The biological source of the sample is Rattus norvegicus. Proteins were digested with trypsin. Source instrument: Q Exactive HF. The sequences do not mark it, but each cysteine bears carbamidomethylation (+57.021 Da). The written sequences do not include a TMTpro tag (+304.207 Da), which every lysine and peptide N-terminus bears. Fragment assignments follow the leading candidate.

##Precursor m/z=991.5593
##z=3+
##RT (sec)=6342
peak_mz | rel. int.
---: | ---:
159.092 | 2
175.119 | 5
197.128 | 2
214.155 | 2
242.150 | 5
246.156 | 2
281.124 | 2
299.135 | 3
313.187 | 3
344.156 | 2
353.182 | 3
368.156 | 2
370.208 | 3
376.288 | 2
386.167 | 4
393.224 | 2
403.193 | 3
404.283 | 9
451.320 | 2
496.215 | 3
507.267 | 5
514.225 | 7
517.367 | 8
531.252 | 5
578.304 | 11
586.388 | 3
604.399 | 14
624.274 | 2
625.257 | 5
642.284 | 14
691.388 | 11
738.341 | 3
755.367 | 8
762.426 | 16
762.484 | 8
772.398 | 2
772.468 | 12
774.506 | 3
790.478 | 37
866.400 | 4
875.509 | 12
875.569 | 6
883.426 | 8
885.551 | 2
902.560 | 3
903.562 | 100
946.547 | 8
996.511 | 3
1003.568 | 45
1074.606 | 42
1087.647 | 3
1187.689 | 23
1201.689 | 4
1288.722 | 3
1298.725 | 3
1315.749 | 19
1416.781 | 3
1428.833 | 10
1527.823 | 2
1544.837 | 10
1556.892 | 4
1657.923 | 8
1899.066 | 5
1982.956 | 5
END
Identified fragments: b5 = 903.562; y10 = 1003.568; y11 = 1074.606; b4 = 790.478; y12 = 1187.689; y13 = 1315.749; y7 = 762.426; internal PSNSQQ = 642.284; b3 = 604.399; y8 = 875.509; b4-H2O = 772.468; y5 = 578.304; y6 = 691.388; b11 = 1544.837; y14 = 1428.833; b1 = 404.283; b12 = 1657.923; y9 = 946.547; b2 = 517.367; a4 = 762.484; internal PSNSQ = 514.225; a5 = 875.569; y4 = 507.267; b14 = 1899.066; internal QL = 242.150; y1 = 175.119; internal PSNS = 386.167; y15 = 1556.892; b8 = 1201.689; b10 = 1416.781; y13-NH3 = 1298.725; b7 = 1087.647; internal PSN = 299.135; b3-H2O = 586.388; internal QQL = 370.208; b9 = 1288.722; internal QLA = 313.187; b5-H2O = 885.551; imm(W) = 159.092; internal QL-CO = 214.155; internal PSN-H2O = 281.124; b11-NH3 = 1527.823; y3 = 393.224; y2 = 246.156; a1 = 376.288; internal SQQ = 344.156
First choice: VLSWIPSNSQQLQLAGALAIANFAR
Chance of being right: 0.99
Could also be: none in contention
Formula: C129[13C]7H219N35[15N]2O37; Theoretical neutral mass: 2971.6568 Da; Intensity explained: 89%; Bonds covered: 23 of 24; From protein: Rap1 GTPase-GDP dissociation stimulator 1 (Rap1gds1, A0A0G2K1D2); Position in protein: 321-345; Organism: Rattus norvegicus